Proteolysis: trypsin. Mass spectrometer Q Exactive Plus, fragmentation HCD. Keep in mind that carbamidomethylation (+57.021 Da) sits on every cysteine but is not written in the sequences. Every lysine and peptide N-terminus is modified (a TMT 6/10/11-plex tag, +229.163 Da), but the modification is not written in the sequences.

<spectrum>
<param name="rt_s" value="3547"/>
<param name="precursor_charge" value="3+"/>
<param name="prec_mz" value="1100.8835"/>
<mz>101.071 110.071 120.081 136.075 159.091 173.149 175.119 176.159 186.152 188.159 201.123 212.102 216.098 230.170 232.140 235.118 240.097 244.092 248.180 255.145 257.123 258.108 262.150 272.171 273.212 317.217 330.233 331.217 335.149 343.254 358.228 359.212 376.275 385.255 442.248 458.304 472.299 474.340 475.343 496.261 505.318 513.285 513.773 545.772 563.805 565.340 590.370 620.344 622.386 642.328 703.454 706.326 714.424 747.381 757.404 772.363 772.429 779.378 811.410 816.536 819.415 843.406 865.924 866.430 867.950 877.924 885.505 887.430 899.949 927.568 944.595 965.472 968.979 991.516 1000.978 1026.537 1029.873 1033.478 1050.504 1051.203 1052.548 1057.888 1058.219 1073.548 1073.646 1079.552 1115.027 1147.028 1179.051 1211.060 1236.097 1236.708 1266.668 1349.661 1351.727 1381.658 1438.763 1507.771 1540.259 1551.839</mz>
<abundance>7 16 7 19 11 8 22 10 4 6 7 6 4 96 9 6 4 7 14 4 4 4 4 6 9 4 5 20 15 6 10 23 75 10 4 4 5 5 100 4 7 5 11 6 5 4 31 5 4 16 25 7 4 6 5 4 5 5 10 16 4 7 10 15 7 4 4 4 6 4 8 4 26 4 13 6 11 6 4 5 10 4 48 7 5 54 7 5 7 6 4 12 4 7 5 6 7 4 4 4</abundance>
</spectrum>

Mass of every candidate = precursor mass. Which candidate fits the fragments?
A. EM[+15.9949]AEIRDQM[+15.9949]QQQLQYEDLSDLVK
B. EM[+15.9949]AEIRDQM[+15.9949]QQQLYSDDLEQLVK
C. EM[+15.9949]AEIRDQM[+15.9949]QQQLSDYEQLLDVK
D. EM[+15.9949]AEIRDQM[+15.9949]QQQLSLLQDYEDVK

EM[+15.9949]AEIRDQM[+15.9949]QQQLSDYEQLLDVK (C).

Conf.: 0.99
Fragment annotation:
101.071 → Q immonium
136.075 → Y immonium
230.170 → cleaved tag
331.217 → a1
359.212 → b1
376.275 → y1
442.248 → b2-CH4SO
475.343 → y2
513.285 → b3-CH4SO
545.772 → b7^2
590.370 → y3
642.328 → b4-CH4SO
703.454 → y4
706.326 → b4
816.536 → y5
819.415 → b5
927.568 → y6-NH3
944.595 → y6
1026.537 → b7-CH4SO
1073.646 → y7
1079.552 → precursor-CH4SO^3
1236.708 → y8
1351.727 → y9
1438.763 → y10
1551.839 → y11